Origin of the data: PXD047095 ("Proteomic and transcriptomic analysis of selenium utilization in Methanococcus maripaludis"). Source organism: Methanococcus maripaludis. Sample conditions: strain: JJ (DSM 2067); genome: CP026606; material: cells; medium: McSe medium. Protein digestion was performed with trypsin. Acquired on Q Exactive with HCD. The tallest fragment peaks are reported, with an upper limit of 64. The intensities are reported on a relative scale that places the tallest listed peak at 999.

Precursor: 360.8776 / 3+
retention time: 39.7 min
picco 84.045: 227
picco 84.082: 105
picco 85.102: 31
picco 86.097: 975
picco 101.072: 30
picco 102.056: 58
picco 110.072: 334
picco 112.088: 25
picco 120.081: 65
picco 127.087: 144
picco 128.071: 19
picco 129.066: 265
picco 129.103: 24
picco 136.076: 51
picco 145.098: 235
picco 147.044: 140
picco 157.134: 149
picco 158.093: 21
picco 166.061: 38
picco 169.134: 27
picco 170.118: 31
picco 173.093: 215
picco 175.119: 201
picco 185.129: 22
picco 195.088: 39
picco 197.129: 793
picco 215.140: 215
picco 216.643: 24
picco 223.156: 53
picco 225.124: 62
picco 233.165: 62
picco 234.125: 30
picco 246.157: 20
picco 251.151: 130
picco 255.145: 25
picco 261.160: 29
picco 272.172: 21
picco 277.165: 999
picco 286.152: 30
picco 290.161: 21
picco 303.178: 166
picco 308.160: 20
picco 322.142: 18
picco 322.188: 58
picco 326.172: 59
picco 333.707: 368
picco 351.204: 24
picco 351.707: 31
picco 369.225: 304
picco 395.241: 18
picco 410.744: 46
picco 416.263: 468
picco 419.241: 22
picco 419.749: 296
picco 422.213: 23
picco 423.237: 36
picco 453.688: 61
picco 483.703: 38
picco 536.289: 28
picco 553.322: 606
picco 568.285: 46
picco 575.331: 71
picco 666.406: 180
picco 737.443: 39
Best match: EITAIHLQR
Certainty: 99%
Competing matches: none
Modifications: none
Calculated monoisotopic mass: 1079.6087 Da
Matched intensity: 73%
Backbone bonds with an ion: 7 of 8
Annotation:
picco 84.045: 227 immonium E-H2O
picco 84.082: 105 ?
picco 85.102: 31 ?
picco 86.097: 975 immonium L/I
picco 101.072: 30 immonium Q
picco 102.056: 58 a(1)
picco 110.072: 334 immonium H
picco 112.088: 25 immonium R-NH3
picco 120.081: 65 ?
picco 127.087: 144 ?
picco 128.071: 19 ?
picco 129.066: 265 ?
picco 129.103: 24 ?
picco 136.076: 51 ?
picco 145.098: 235 int TA-CO
picco 147.044: 140 ?
picco 157.134: 149 int AI-CO
picco 158.093: 21 y(1)-NH3
picco 166.061: 38 ?
picco 169.134: 27 ?
picco 170.118: 31 ?
picco 173.093: 215 int TA
picco 175.119: 201 y(1)
picco 185.129: 22 int AI
picco 195.088: 39 ?
picco 197.129: 793 ?
picco 215.140: 215 a(2)
picco 216.643: 24 ?
picco 223.156: 53 int IH-CO
picco 225.124: 62 b(2)-H2O
picco 233.165: 62 ?
picco 234.125: 30 ?
picco 246.157: 20 ?
picco 251.151: 130 int IH
picco 255.145: 25 ?
picco 261.160: 29 ?
picco 272.172: 21 ?
picco 277.165: 999 y(4)++
picco 286.152: 30 y(2)-NH3
picco 290.161: 21 ?
picco 303.178: 166 y(2)
picco 308.160: 20 ?
picco 322.142: 18 ?
picco 322.188: 58 int AIH
picco 326.172: 59 b(3)-H2O
picco 333.707: 368 y(5)++
picco 351.204: 24 ?
picco 351.707: 31 ?
picco 369.225: 304 y(6)++
picco 395.241: 18 ?
picco 410.744: 46 y(7)-H2O++
picco 416.263: 468 y(3)
picco 419.241: 22 ?
picco 419.749: 296 y(7)++
picco 422.213: 23 ?
picco 423.237: 36 int TAIH
picco 453.688: 61 ?
picco 483.703: 38 ?
picco 536.289: 28 ?
picco 553.322: 606 y(4)
picco 568.285: 46 ?
picco 575.331: 71 ?
picco 666.406: 180 y(5)
picco 737.443: 39 y(6)